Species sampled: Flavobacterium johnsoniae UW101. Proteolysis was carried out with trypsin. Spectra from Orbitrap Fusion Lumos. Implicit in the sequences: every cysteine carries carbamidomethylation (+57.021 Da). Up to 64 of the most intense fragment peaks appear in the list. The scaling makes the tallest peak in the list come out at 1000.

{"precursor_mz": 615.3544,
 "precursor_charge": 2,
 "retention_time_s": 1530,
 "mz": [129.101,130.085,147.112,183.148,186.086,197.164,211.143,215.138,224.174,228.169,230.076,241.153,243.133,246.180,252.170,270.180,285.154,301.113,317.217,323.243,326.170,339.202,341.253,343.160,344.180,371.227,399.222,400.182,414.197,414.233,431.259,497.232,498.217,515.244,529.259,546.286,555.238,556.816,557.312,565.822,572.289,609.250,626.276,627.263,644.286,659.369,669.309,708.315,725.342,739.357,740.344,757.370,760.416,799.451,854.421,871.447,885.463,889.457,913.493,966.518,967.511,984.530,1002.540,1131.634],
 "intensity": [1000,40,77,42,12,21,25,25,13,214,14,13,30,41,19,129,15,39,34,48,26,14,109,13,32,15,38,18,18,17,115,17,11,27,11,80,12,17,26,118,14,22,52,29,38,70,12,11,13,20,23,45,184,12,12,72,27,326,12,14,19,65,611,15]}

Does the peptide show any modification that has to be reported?
No reportable modification.

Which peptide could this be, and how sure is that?
VKIETIDNAVK [99%]

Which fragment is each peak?
ion	m/z
y1-H2O	129.101
y9	1002.540
y8	889.457
b2	228.169
y7	760.416
y10 2+	565.822
y4	431.259
b3	341.253
y5	546.286
y1	147.112
y8-H2O	871.447
y6	659.369
b9	984.530
b3-H2O	323.243
y2	246.180
y1-NH3	130.085
internal-DNA	301.113
y3	317.217
internal-IET	344.180
internal-IE	243.133
y10-NH3 2+	557.312
internal-IET-H2O	326.170
b2-NH3	211.143
internal-TI	215.138
b9-NH3	967.511
internal-IDNA	414.197
internal-DNAV	400.182
y10-H2O 2+	556.816
y4-NH3	414.233
internal-NAV	285.154
internal-KIE	371.227
internal-DN	230.076
b9-H2O	966.518
internal-IDN	343.160
internal-NA	186.086
b7	799.451
b8	913.493
y5-NH3	529.259

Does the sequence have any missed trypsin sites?
1, located after K2.

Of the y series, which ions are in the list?
y1, y2, y3, y4, y5, y6, y7, y8, y9 and y10.